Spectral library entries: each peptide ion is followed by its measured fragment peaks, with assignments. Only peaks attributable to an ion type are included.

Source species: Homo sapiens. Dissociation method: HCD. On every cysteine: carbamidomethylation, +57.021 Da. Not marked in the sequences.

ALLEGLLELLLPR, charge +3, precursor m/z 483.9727
- 157.134 (0.38) <a2+>
- 175.119 (0.23) <y1+>
- 185.129 (0.20) <b2+>
- 199.181 (0.18) <LL-CO internal>
- 215.139 (0.15) <LE-CO internal>
- 227.176 (0.11) <LL internal>
- 243.134 (0.24) <LE internal>
- 255.145 (0.19) <y2-NH3+>
- 272.172 (0.53) <y2+>
- 298.213 (0.08) <b3+>
- 300.155 (0.20) <LEG internal>
- 368.225 (0.09) <y3-NH3+>
- 385.255 (0.89) <y3+>
- 413.237 (0.12) <LLEG internal>
- 498.340 (1.00) <y4+>
- 569.366 (0.10) <a6+>
- 597.361 (0.24) <b6+>
- 611.424 (0.74) <y5+>
- 710.442 (0.08) <b7+>
- 722.458 (0.09) <y6-H2O+>
- 740.467 (0.45) <y6+>
- 839.487 (0.16) <b8+>
- 853.549 (0.19) <y7+>
- 1023.654 (0.16) <y9+>
Reliability: almost certain, 99%